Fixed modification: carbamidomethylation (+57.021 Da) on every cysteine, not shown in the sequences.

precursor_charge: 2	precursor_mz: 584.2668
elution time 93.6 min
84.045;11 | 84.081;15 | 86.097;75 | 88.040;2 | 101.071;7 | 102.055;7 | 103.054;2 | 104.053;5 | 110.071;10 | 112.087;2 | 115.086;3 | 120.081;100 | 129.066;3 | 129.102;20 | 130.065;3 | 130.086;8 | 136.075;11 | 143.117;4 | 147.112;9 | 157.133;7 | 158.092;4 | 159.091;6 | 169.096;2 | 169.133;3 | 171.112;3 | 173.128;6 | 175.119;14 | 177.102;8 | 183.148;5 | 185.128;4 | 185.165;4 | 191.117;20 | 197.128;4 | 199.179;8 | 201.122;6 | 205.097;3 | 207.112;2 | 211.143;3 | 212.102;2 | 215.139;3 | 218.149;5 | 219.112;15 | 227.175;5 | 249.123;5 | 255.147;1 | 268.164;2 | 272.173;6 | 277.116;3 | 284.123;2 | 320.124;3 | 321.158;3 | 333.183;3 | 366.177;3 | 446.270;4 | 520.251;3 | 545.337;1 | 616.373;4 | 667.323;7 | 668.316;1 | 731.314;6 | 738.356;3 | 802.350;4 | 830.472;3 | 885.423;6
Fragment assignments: 175.119 y1, 731.314 y5, 802.350 y6, 219.112 b2, 366.177 b3, 158.092 y1-17, 520.251 y4-64, 738.356 y6-64, 885.423 y7-64, 191.117 a2, 88.040 Imm-D, 104.053 Imm-M, 112.087 Imm-R-17, 120.081 Imm-F
Candidate: FAFAFFM(ox)DR
Confidence: 35%
Not ruled out: anything else, probability 65%
Measured neutral mass: 1166.519 Da

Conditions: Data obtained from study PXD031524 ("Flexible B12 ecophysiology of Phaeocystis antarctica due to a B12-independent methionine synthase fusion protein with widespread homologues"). The analysed material came from Phaeocystis antarctica. Tryptic digests of culture proteins; trap and C18 reverse-phase nano-LC (140 min gradient) on a Q Exactive Orbitrap, data-dependent top-10 MS2, label-free. Protease: trypsin. Measurements were performed with Q Exactive as the instrument.